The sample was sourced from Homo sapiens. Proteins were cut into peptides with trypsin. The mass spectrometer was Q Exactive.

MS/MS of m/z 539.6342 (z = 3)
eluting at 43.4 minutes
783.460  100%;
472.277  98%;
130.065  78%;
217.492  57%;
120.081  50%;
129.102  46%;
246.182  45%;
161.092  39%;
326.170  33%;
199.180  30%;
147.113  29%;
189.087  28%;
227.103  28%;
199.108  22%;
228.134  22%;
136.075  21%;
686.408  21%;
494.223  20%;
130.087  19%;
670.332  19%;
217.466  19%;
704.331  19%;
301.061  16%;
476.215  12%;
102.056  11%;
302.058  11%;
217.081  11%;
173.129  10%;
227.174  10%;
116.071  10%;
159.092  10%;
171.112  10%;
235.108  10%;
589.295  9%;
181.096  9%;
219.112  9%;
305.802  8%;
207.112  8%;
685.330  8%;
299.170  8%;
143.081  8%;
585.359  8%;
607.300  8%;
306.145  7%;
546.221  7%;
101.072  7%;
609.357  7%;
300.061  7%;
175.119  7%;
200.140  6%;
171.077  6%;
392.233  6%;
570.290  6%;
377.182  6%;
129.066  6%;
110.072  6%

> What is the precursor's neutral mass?
Mass (neutral) 1615.881 Da, computed as (m/z − 1.00728) × 3.

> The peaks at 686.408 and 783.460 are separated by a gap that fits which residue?
A residue mass of 97.053, that of proline (P), matches the observed gap of 97.052.

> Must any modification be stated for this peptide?
No modifications to list.

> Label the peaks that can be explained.
y(1) 147.113, y(2) 246.182, y(4) 472.277, y(5) 585.359, y(6) 686.408, y(7) 783.460, y(7)++ 392.233, b(2) 189.087, b(5) 494.223, y(1)-H2O 129.102, y(1)-NH3 130.087, b(2)-H2O 171.077, b(5)-H2O 476.215, b(6)-H2O 589.295, b(7)-NH3 704.331, a(2) 161.092, internal PT-CO 171.112, internal PT-H2O 181.096, internal PT 199.108, internal LN-CO 200.140, internal SF-CO 207.112, internal FA 219.112, internal PE 227.103, internal LN 228.134, internal SF 235.108, internal ALN 299.170, internal SFA 306.145, internal PEV 326.170, imm(E) 102.056, imm(F) 120.081

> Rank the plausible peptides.
1) TSSFALNLPTLPEVK (0.99)

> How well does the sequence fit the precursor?
The error is -0.8 ppm relative to the theoretical m/z of 539.6347.

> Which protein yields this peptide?
Apolipoprotein B-100 (APOB, P04114), residues 3776 to 3790.

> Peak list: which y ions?
y1, y2, y4, y5, y6 and y7.